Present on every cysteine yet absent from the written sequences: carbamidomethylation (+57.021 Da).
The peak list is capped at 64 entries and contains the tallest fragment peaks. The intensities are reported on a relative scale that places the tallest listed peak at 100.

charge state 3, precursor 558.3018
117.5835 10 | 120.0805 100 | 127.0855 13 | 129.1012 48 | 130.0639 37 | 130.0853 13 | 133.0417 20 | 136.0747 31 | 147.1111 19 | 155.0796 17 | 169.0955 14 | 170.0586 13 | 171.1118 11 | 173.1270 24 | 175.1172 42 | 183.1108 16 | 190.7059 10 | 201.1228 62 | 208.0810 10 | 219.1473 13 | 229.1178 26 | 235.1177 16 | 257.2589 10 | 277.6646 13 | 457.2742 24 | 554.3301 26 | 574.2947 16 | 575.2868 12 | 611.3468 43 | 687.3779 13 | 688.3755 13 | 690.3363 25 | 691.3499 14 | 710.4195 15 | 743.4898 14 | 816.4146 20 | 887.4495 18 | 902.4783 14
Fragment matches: [(120.0805, "imm(F)"), (129.1012, "y1-H2O"), (130.0853, "y1-NH3"), (133.0417, "imm(C(cam))"), (147.1111, "y1"), (277.6646, "y6++"), (457.2742, "y5"), (554.3301, "y6"), (611.3468, "y7"), (710.4195, "y8"), (816.4146, "b7")]
Likeliest peptide: M(+15.99)KGPILCFVGPPGVGK, 0.90
Formula: C76H125N19O19S2 | Mass error: -0.3 ppm | Matched intensity: 40% | Bond coverage: 6 of 15 | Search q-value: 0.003 | Protein match: Lon protease (lon, A0A0K2GGH6) | Residues: 359-374 | Order not fixed by the main ion series: M1-C7, P12-G15

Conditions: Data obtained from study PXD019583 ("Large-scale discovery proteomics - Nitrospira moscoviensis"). The sample was obtained from Nitrospira moscoviensis. Sample details: run type: fraction series; strain: M-1; genome: NZ_CP011801.1; material: cells; medium: NOB mineral salts medium with nitrite; setting: membrane bioreactor, steady state; extract: soluble protein fraction, high pH reversed-phase fractionated; fraction: high pH fraction 8. Digest: trypsin. The spectra were recorded on Q Exactive.